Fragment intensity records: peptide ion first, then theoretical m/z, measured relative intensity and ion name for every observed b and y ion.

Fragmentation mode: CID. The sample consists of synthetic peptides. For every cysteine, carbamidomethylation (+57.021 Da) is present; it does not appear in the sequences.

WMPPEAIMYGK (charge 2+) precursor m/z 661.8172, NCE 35
318.127 8 b2
503.257 100 y9²⁺
908.455 2 y8
1005.507 47 y9

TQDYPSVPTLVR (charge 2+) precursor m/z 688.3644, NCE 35
230.114 7 b2
345.140 17 b3
434.766 2 y8²⁺
508.204 31 b4
516.298 2 y9²⁺
585.372 46 y5
605.257 2 b5
637.841 1 y11²⁺
771.472 4 y7
791.357 21 b7
868.525 100 y8
1031.588 11 y9
1146.615 24 y10
1201.610 3 b11

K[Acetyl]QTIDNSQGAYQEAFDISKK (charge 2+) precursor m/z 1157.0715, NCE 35
362.240 9 y3
400.219 10 b3
475.324 29 y4
513.303 10 b4
543.265 4 b10²⁺
590.351 19 y5
624.796 6 b11²⁺
628.330 22 b5
650.333 3 y11²⁺
678.843 4 y12²⁺
688.826 3 b12²⁺
737.419 24 y6
742.373 16 b6
753.347 5 b13²⁺
788.866 2 b14²⁺
808.456 35 y7
829.405 7 b7
843.410 8 y15²⁺
862.400 3 b15²⁺
900.924 4 y16²⁺
919.913 10 b16²⁺
937.499 25 y8
957.464 15 b8
976.455 2 b17²⁺
1007.989 9 y18²⁺
1014.485 5 b9
1019.971 9 b18²⁺
1065.557 40 y9
1072.019 4 y19²⁺
1084.019 100 b19²⁺
1085.522 37 b10
1228.621 38 y10
1248.585 7 b11
1299.658 10 y11
1356.679 41 y12
1376.644 1 b12
1484.738 5 y13
1505.687 9 b13
1571.770 13 y14
1576.724 2 b14
1685.813 29 y15
1723.792 2 b15
1800.840 13 y16
1838.819 9 b16
1913.924 3 y17
1951.903 2 b17

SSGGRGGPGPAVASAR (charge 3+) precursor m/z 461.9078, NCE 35
175.071 11 b2
246.156 4 y2
252.150 4 y5²⁺
328.659 3 b8²⁺
333.188 26 y3
336.195 57 y7²⁺
357.170 9 b9²⁺
404.225 97 y4
405.696 26 b10²⁺
413.233 16 y9²⁺
441.743 48 y10²⁺
445.215 5 b5
490.749 64 b12²⁺
502.237 1 b6
503.294 55 y5
526.268 18 b13²⁺
548.305 2 y12²⁺
559.258 7 b7
569.784 3 b14²⁺
574.331 16 y6
576.815 11 y13²⁺
605.326 100 y14²⁺
648.842 14 y15²⁺
671.383 15 y7
713.333 26 b9
728.405 5 y8
881.422 6 b11
882.479 3 y10

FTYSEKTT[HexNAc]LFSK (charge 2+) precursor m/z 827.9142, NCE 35
234.145 8 y2
249.123 3 b2
381.213 42 y3
412.187 8 b3
429.206 10 b7²⁺
450.240 1 y6²⁺
494.297 21 y4
499.219 17 b4
514.287 4 y7²⁺
578.808 6 y8²⁺
581.269 5 b8²⁺
622.324 9 y9²⁺
628.261 19 b5
703.856 100 y10²⁺
711.345 12 b10²⁺
754.861 30 b11²⁺
756.356 35 b6
798.424 36 y5
857.404 5 b7
899.472 21 y6
1027.567 51 y7
1156.610 25 y8
1161.531 5 b8
1243.642 21 y9
1274.615 6 b9
1406.705 23 y10
1421.683 9 b10
1508.716 3 b11

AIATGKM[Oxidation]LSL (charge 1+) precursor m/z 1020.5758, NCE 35
357.213 10 b4
414.235 6 b5
479.253 4 y4
542.330 26 b6
607.348 30 y5
664.370 28 y6
689.365 57 b7
765.417 80 y7
802.449 98 b8
836.455 100 y8
889.481 99 b9
949.539 26 y9

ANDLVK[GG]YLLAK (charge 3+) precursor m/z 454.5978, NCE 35
147.113 2 y1
186.087 5 b2
218.150 7 y2
222.663 1 y4²⁺
301.114 7 b3
304.194 4 y5²⁺
331.234 28 y3
378.206 8 b6²⁺
414.198 7 b4
425.263 100 y6²⁺
444.318 19 y4
459.738 1 b7²⁺
474.797 27 y7²⁺
513.267 27 b5
516.280 3 b8²⁺
531.340 15 y8²⁺
572.822 2 b9²⁺
588.853 53 y9²⁺
607.381 46 y5
608.340 16 b10²⁺
645.874 11 y10²⁺
755.405 3 b6
849.519 5 y6
918.468 3 b7
948.588 4 y7
1031.552 2 b8
1061.672 1 y8
1176.699 1 y9